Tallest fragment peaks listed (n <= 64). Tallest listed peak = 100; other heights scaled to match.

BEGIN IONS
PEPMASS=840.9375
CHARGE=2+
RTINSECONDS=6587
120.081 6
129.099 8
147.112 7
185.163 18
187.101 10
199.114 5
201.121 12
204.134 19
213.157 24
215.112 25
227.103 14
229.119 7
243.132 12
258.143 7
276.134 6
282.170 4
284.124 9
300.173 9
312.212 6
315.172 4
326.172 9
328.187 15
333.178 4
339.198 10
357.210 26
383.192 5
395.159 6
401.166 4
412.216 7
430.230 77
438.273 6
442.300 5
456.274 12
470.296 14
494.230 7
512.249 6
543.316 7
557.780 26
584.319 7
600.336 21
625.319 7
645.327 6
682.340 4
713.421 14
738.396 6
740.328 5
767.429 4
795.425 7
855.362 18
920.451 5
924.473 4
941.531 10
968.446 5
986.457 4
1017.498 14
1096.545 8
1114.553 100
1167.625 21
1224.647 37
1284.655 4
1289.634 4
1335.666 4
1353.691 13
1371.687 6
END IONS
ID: ELKDSLAEVEEKYK, 0.65; or EIKDSLAEVEEKYK, 0.30
I/L variants: identical fragment masses.
Fragment matches for the leading candidate: 147.112 [y1], 438.273 [y3], 795.425 [y6], 924.473 [y7], 243.132 [b2], 1114.553 [b10], 557.780 [b10++], 1371.687 [b12], 1096.545 [b10-H2O], 1353.691 [b12-H2O], 357.210 [int. LKD]

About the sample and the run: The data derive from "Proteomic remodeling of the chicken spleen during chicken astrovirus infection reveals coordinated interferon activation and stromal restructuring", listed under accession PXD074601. Sample from Gallus gallus. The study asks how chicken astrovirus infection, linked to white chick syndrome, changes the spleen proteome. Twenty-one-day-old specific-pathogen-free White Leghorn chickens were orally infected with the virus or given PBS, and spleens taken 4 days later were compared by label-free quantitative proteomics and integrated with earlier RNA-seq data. The sample: strain: specific-pathogen-free White Leghorn; material: spleen; time: 4 days post-infection. Proteins were proteolysed with trypsin. Note that the instrument was Q Exactive.